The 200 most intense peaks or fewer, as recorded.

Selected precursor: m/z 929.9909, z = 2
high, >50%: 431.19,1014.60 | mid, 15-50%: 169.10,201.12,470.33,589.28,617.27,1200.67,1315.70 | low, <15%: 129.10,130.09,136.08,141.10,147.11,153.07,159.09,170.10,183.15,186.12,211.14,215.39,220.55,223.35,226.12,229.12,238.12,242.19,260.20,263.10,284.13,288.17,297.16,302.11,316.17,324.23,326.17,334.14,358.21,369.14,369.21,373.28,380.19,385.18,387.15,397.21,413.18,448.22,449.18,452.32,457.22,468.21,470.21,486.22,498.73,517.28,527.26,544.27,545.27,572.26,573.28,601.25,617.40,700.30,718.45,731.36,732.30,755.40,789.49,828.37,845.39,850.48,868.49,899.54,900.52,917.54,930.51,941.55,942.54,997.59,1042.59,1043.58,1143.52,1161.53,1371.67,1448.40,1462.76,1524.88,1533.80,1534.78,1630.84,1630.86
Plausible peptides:
- DIPAFDWPQATFPLLK (prob. 0.99)
Share of listed intensity explained: 82%
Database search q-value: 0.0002
Termini: one end was not made by the enzyme
Order not shown by the fragments: D1-I2
Identified fragments: 129.10 y1-H2O; 130.09 y1-NH3; 141.10 internal-PA-CO; 147.11 y1; 159.09 imm. W; 169.10 internal-PA; 170.10 internal-PA M+1; 183.15 internal-IP-CO; 201.12 a2; 211.14 internal-IP; 226.12 internal-PQ; 229.12 b2; 242.19 y2-H2O; 260.20 y2; 263.10 internal-FD; 297.16 internal-PQA; 302.11 internal-DW; 316.17 internal-PAF; 324.23 internal-PLL; 326.17 b3; 334.14 internal-AFD; 358.21 internal-FPL; 369.21 a4; 373.28 y3; 397.21 b4; 431.19 internal-PAFD; 448.22 internal-QATF; 449.18 internal-FDW; 452.32 y4-H2O; 470.33 y4; 544.27 b5; 545.27 internal-PQATF; 617.27 internal-PAFDW; 617.40 y5; 718.45 y6; 789.49 y7; 845.39 b7; 899.54 y8-H2O; 900.52 y8-NH3; 917.54 y8; 1014.60 y9; 1200.67 y10; 1315.70 y11; 1462.76 y12; 1533.80 y13; 1630.86 y14

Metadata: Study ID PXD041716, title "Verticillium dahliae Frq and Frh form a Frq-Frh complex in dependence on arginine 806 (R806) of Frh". The sample originates from Verticillium dahliae JR2. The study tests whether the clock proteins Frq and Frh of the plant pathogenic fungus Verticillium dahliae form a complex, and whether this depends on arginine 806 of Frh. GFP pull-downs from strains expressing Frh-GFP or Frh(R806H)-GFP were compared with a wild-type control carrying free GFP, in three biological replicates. Conditions of this sample: strain: JR2; material: mycelium; medium: simulated xylem medium; time: 2 days; extract: GFP pull-down eluate. The enzyme used for digestion was trypsin. Data acquired on Q Exactive HF. Peaks come from MaxQuant's processed lists, in which most multiply charged fragments are given as 1+.